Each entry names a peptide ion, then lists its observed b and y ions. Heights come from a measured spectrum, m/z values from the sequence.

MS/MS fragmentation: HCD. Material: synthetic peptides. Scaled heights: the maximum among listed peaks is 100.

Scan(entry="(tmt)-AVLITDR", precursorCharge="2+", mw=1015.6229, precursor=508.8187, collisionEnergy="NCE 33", peaks={
    175.119: (100, "y1"),
    290.146: (4, "y2"),
    301.207: (16, "b1"),
    391.194: (2, "y3"),
    400.276: (18, "b2"),
    504.278: (4, "y4"),
    513.360: (34, "b3"),
    617.362: (10, "y5"),
    626.444: (28, "b4"),
    716.430: (9, "y6"),
    727.492: (8, "b5"),
    842.518: (54, "b6")
})

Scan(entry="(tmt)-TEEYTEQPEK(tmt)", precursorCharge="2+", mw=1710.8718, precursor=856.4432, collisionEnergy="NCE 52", peaks={
    331.218: (76, "b1"),
    376.276: (56, "y1"),
    460.260: (100, "b2"),
    505.318: (14, "y2"),
    589.303: (99, "b3"),
    602.371: (28, "y3"),
    752.366: (31, "b4"),
    853.414: (13, "b5"),
    982.457: (4, "b6")
})

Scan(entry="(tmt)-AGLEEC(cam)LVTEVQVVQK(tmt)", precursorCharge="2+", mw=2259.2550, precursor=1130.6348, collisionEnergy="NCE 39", peaks={
    301.207: (44, "b1"),
    358.229: (51, "b2"),
    376.276: (98, "y1"),
    471.313: (52, "b3"),
    504.334: (98, "y2"),
    600.355: (75, "b4"),
    603.403: (89, "y3"),
    702.471: (41, "y4"),
    729.398: (61, "b5"),
    830.530: (37, "y5"),
    889.429: (100, "b6"),
    929.598: (26, "y6"),
    1002.513: (99, "b7"),
    1058.641: (14, "y7"),
    1101.581: (82, "b8"),
    1159.688: (36, "y8"),
    1202.629: (27, "b9"),
    1258.757: (14, "y9"),
    1331.671: (47, "b10"),
    1430.740: (26, "b11"),
    1558.798: (21, "b12"),
    1657.867: (7, "b13")
})

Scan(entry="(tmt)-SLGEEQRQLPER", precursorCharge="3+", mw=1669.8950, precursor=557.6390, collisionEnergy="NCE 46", peaks={
    175.119: (100, "y1"),
    201.111: (2, "y3^2"),
    304.162: (7, "y2"),
    317.202: (30, "b1"),
    399.733: (2, "y6^2"),
    401.214: (51, "y3"),
    430.286: (22, "b2"),
    463.762: (16, "y7^2"),
    487.308: (36, "b3"),
    514.298: (20, "y4"),
    515.280: (27, "b7^2"),
    528.283: (4, "y8^2"),
    579.309: (16, "b8^2"),
    616.350: (43, "b4"),
    621.315: (3, "y10^2"),
    635.851: (4, "b9^2"),
    642.357: (18, "y5"),
    677.857: (3, "y11^2"),
    745.393: (20, "b5"),
    748.899: (4, "b11^2"),
    873.452: (7, "b6"),
    926.517: (2, "y7")
})

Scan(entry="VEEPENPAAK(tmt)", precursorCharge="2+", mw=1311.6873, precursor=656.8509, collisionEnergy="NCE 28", peaks={
    229.118: (18, "b2"),
    358.161: (11, "b3"),
    365.226: (6, "y5^2"),
    376.276: (15, "y1"),
    447.313: (18, "y2"),
    455.214: (1, "b4"),
    478.274: (100, "y7^2"),
    518.350: (8, "y3"),
    542.795: (18, "y8^2"),
    584.256: (4, "b5"),
    615.403: (97, "y4"),
    698.299: (15, "b6"),
    729.446: (15, "y5"),
    858.488: (3, "y6"),
    866.389: (1, "b8"),
    955.541: (15, "y7"),
    1084.584: (2, "y8")
})

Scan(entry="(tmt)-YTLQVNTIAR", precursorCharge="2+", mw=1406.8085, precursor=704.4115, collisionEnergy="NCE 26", peaks={
    175.119: (80, "y1"),
    246.156: (9, "y2"),
    359.240: (8, "y3"),
    393.234: (75, "b1"),
    460.288: (9, "y4"),
    494.281: (42, "b2"),
    574.331: (16, "y5"),
    607.365: (32, "b3"),
    673.399: (32, "y6"),
    735.424: (57, "b4"),
    801.458: (42, "y7"),
    834.492: (40, "b5"),
    914.542: (42, "y8"),
    948.535: (20, "b6"),
    1015.589: (100, "y9"),
    1049.583: (38, "b7"),
    1162.667: (27, "b8"),
    1233.704: (42, "b9")
})

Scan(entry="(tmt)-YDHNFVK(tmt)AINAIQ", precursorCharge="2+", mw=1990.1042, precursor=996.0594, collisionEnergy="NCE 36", peaks={
    147.076: (10, "y1"),
    260.160: (5, "y2"),
    393.234: (14, "b1"),
    508.260: (82, "b2"),
    645.319: (16, "b3"),
    681.882: (55, "b7^2"),
    717.401: (58, "b8^2"),
    759.362: (19, "b4"),
    773.943: (33, "b9^2"),
    830.964: (100, "b10^2"),
    866.483: (52, "b11^2"),
    906.431: (18, "b5"),
    923.025: (12, "b12^2"),
    986.620: (10, "y7"),
    1005.499: (16, "b6"),
    1085.688: (4, "y8"),
    1232.756: (4, "y9"),
    1346.799: (3, "y10"),
    1362.757: (4, "b7"),
    1433.794: (2, "b8"),
    1483.858: (3, "y11")
})

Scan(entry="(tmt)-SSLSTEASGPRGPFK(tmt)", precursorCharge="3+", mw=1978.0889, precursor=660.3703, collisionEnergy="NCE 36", peaks={
    310.702: (10, "y3^2"),
    317.202: (52, "b1"),
    339.213: (2, "y4^2"),
    376.276: (42, "y1"),
    404.234: (29, "b2"),
    465.790: (12, "y6^2"),
    494.301: (12, "y7^2"),
    517.318: (27, "b3"),
    523.344: (14, "y2"),
    537.817: (9, "y8^2"),
    573.335: (100, "y9^2"),
    604.350: (25, "b4"),
    620.397: (52, "y3"),
    637.856: (38, "y10^2"),
    651.846: (36, "b11^2"),
    677.418: (92, "y4"),
    680.357: (12, "b12^2"),
    688.380: (22, "y11^2"),
    705.398: (42, "b5"),
    731.896: (37, "y12^2"),
    788.438: (31, "y13^2"),
    802.418: (13, "b14^2"),
    831.954: (67, "y14^2"),
    834.441: (72, "b6"),
    905.478: (32, "b7"),
    930.572: (3, "y6"),
    987.594: (6, "y7"),
    992.510: (27, "b8"),
    1049.531: (24, "b9"),
    1074.626: (6, "y8"),
    1145.663: (8, "y9"),
    1146.584: (5, "b10"),
    1274.705: (5, "y10"),
    1375.753: (5, "y11"),
    1462.785: (8, "y12")
})

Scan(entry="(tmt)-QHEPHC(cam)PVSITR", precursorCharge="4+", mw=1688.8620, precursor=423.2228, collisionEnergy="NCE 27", peaks={
    175.119: (5, "y1"),
    195.129: (1, "y3^2"),
    238.645: (2, "y4^2"),
    248.147: (8, "b2^2"),
    276.167: (15, "y2"),
    286.819: (2, "b5^3"),
    312.669: (16, "b3^2"),
    336.706: (9, "y6^2"),
    340.162: (27, "b6^3"),
    358.229: (4, "b1"),
    361.195: (3, "b4^2"),
    372.513: (5, "b7^3"),
    389.251: (15, "y3"),
    405.536: (3, "b8^3"),
    416.721: (5, "y7^2"),
    429.725: (31, "b5^2"),
    434.547: (3, "b9^3"),
    476.283: (100, "y4"),
    485.250: (3, "y8^2"),
    495.288: (9, "b2"),
    509.740: (63, "b6^2"),
    533.777: (7, "y9^2"),
    558.266: (2, "b7^2"),
    575.351: (6, "y5"),
    607.801: (4, "b8^2"),
    624.330: (12, "b3"),
    651.317: (2, "b9^2"),
    672.404: (12, "y6"),
    832.435: (2, "y7"),
    858.442: (1, "b5")
})

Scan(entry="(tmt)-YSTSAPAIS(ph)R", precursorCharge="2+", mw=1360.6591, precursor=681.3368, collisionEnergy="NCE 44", peaks={
    175.119: (76, "y1"),
    393.234: (52, "b1"),
    480.266: (27, "b2"),
    581.313: (43, "b3"),
    668.345: (100, "b4"),
    739.382: (99, "b5"),
    836.435: (9, "b6"),
    907.472: (20, "b7")
})

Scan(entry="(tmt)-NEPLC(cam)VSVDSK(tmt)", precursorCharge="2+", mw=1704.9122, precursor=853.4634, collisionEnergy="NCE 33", peaks={
    344.213: (34, "b1"),
    376.276: (23, "y1"),
    463.308: (93, "y2"),
    473.256: (100, "b2"),
    570.308: (9, "b3"),
    578.335: (22, "y3"),
    617.339: (5, "y9^2"),
    677.403: (9, "y4"),
    683.393: (16, "b4"),
    764.435: (41, "y5"),
    843.423: (22, "b5"),
    863.504: (16, "y6"),
    942.492: (16, "b6"),
    1023.534: (16, "y7"),
    1029.524: (10, "b7"),
    1128.592: (5, "b8"),
    1233.671: (41, "y9"),
    1243.619: (24, "b9"),
    1330.651: (2, "b10"),
    1362.714: (6, "y10")
})